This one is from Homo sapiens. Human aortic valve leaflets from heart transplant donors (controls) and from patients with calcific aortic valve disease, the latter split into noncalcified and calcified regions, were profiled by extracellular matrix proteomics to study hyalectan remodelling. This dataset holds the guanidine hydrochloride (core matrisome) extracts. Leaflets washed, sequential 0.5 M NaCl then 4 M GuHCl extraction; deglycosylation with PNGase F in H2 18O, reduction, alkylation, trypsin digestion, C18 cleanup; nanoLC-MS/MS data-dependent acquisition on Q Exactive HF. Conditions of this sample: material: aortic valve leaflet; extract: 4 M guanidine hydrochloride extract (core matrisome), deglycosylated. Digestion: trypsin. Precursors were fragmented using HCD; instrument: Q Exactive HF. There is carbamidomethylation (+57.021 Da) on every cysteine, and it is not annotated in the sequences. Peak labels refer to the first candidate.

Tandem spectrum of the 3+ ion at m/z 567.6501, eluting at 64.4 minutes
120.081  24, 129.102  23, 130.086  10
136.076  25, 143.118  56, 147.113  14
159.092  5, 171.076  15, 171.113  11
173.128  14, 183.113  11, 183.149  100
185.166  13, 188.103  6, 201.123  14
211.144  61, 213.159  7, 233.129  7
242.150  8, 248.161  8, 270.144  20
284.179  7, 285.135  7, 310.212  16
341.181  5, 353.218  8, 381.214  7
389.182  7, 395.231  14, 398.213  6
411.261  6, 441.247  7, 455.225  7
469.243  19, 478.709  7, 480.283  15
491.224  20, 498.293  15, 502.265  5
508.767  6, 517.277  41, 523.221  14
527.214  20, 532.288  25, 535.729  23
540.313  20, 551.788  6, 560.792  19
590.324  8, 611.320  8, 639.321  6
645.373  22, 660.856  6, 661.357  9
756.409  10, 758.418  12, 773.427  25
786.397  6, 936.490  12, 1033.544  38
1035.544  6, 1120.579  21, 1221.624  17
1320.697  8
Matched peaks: imm. F 120.081; y1-H2O 129.102; y1-NH3 130.086; imm. Y 136.076; a2 143.118; y1 147.113; b2 171.113; int VT-CO 173.128; int VT-H2O 183.113; int IP-CO 183.149; int IV-CO 185.166; int VT 201.123; int IP 211.144; int IV 213.159; int QI 242.150; y2 248.161; int HF 285.135; int PIV 310.212; int PYQ 389.182; y3 395.231; int PIVT 411.261; int PIVTS 498.293; int PYQI 502.265; y8-NH3 2+ 508.767; y8 2+ 517.277; y4 532.288; y9-H2O 2+ 551.788; y9 2+ 560.792; y10 2+ 611.320; int PYQIH 639.321; y5 645.373; y11 2+ 660.856; y6-NH3 756.409; y6 773.427; int PYQIHF 786.397; y7 936.490; y8 1033.544; y9 1120.579; y10 1221.624; y11 1320.697
Proposed sequence: GIPIVTSPYQIHFTK
P(correct): 99%
Calculated mass: 1699.9297 Da; Bond coverage: 12 of 14; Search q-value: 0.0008; Precursor neutral mass: 1699.928 Da; Cleavage: one end was not made by the enzyme; Order not fixed by the main ion series: G1-I2, P3-I4